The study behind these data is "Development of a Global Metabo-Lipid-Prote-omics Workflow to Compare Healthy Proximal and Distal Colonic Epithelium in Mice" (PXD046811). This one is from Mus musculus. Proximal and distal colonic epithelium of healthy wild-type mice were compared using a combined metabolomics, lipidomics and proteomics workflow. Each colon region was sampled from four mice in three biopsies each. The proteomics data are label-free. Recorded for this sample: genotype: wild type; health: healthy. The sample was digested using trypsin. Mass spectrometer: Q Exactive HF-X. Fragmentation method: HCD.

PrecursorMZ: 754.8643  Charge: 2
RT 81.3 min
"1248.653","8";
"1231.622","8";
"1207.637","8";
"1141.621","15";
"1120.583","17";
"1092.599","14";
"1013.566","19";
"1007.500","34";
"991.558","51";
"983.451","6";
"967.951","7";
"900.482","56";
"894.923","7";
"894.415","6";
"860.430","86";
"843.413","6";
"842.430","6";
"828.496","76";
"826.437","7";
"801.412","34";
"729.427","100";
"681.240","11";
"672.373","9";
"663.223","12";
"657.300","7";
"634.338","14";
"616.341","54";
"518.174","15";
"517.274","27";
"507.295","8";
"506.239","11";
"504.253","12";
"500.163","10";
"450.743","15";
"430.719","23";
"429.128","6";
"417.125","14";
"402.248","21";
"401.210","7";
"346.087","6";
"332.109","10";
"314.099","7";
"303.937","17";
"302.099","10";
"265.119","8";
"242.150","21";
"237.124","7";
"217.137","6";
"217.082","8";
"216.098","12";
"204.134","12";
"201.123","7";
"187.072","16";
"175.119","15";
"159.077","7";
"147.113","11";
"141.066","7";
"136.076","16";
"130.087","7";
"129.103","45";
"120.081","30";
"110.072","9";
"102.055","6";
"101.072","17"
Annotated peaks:
ion	m/z
immonium Y	136.076
a2	159.077
y1	175.119
b2	187.072
internal-DT	217.082
internal-TY-CO	237.124
internal-TY	265.119
b3	302.099
internal-DDT-H2O	314.099
internal-DDT	332.109
internal-DDD	346.087
y3	402.248
b4	417.125
b5-H2O	500.163
y4	517.274
b5	518.174
y5	616.341
b6-H2O	663.223
b6	681.240
y6	729.427
y7	828.496
y8	991.558
y9	1092.599
y10	1207.637
Candidate sequences:
1. ADDDTYVIVDNLR: 99%
Modified residues: none | Chemical formula: C64H101N17O25 | Calculated mass: 1507.7155 Da | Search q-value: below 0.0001 | Species: Mus musculus
Another precursor seems to contribute: KSQASGIEVIQLFPEKGNMGK [z=3] - y1 147.113, y2 204.134, y5 506.239, y6 634.338, b7 672.373, b8 801.412, y8 860.430, b9 900.482, y9 1007.500, b10 1013.566, y10 1120.583, b11 1141.621